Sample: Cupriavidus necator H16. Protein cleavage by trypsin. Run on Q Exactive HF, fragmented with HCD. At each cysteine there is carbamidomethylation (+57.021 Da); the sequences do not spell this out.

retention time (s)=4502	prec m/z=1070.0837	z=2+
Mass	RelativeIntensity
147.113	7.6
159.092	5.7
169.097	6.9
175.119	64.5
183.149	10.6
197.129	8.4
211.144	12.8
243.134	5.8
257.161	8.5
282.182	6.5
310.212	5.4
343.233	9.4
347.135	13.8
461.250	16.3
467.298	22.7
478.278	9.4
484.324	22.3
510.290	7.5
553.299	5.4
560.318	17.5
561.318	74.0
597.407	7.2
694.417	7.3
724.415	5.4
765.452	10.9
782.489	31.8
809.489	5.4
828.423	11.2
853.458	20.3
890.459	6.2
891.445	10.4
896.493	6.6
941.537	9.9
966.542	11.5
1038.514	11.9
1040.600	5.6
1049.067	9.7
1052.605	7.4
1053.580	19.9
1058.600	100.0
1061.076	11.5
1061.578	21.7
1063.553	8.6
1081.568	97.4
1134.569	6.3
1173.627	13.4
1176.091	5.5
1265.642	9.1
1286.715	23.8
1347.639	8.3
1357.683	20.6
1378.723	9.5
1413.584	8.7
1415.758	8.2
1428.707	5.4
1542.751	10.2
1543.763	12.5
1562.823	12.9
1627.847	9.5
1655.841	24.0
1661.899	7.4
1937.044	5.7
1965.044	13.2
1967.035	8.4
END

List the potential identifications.
(-17.03)-QPLRVFELDFEANLPIVR
Chance of being right: 0.99

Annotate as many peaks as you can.
y1+ 175.119; y4+ 484.324; y5+ 597.407; y7+ 782.489; y9+ 1058.600; y10+ 1173.627; y11+ 1286.715; y12+ 1415.758; y13+ 1562.823; y14+ 1661.899; b4+ 478.278; b6+ 724.415; b7+ 853.458; b8+ 966.542; b9+ 1081.568; b11+ 1357.683; b12+ 1428.707; b13+ 1542.751; b14+ 1655.841; b14++ 828.423; b17+ 1965.044; y2-NH3+ 257.161; y4-NH3+ 467.298; b4-NH3+ 461.250; b5-NH3+ 560.318; b9-H2O+ 1063.553; a9+ 1053.580; a14+ 1627.847; a17+ 1937.044; precursor-H2O++ 1061.076; precursor-NH3++ 1061.578; internal PL-CO 183.149; internal PL 211.144; internal EL 243.134; internal PIV 310.212; b13+ M+1 1543.763

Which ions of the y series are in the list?
y1, y4, y5, y7, y9, y10, y11, y12, y13 and y14.

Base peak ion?
mz=1058.600; ion=y9+; description=the last 9 residues (FEANLPIVR), charge 1+